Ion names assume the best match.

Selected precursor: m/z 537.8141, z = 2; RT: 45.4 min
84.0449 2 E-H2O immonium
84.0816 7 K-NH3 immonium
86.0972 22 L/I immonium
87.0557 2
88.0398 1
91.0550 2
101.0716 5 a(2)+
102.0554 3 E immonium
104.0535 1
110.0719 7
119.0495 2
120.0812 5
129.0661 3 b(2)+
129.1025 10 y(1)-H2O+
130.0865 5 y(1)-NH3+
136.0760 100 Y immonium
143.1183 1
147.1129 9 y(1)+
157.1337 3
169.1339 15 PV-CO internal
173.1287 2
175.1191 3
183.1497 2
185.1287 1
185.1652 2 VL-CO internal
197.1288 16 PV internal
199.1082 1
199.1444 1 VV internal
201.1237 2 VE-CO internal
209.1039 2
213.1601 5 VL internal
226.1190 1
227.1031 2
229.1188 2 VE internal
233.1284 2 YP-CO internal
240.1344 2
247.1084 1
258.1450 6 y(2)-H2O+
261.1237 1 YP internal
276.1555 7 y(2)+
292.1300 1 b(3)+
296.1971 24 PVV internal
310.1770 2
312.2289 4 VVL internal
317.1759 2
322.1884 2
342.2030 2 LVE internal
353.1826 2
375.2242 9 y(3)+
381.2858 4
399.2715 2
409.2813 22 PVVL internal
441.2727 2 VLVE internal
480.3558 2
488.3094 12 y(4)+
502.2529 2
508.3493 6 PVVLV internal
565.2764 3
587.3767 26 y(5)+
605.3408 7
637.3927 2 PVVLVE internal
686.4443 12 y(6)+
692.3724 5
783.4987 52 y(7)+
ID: GAYPVVLVEK (firm, 99%)
Theoretical neutral mass: 1073.6121 Da; Mass error: +1.4 ppm; Explained intensity: 84%; Bonds covered: 8 of 9; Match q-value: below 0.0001; Precursor neutral mass: 1073.614 Da

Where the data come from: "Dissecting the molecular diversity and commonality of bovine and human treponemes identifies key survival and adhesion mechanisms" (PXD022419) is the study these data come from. Sample conditions: organism: Treponema phagedenis; material: cell pellet. Proteolysis: trypsin. Run on Q Exactive.